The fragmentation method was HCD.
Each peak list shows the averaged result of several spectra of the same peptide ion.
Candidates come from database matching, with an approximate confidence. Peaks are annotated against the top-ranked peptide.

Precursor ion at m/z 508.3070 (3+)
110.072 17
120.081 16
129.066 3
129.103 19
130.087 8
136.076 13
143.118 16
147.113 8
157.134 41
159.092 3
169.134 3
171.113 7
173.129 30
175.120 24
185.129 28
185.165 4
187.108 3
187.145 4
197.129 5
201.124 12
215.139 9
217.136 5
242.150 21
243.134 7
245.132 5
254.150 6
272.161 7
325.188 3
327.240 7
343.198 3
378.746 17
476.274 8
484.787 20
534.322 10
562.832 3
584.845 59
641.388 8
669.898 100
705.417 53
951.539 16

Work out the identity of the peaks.
y12++ (669.898); y10++ (584.845); y13++ (705.417); a2+ (157.134); internal TV-CO (173.129); b2+ (185.129); y1+ (175.120); b3+ (242.150); y8++ (484.787); y6++ (378.746); internal GI-CO (143.118); y8-NH3+ (951.539); internal TV (201.124); y9++ (534.322); internal IT (215.139); y8-NH3++ (476.274); y11++ (641.388); internal GIT (272.161); internal GI (171.113); internal GIT-H2O (254.150); internal VP (197.129); internal IT-CO (187.145); internal AGIT (343.198); internal VP-CO (169.134); internal AG (129.066)

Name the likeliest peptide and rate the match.
#1 LAGITVPDRVNVIR (99%)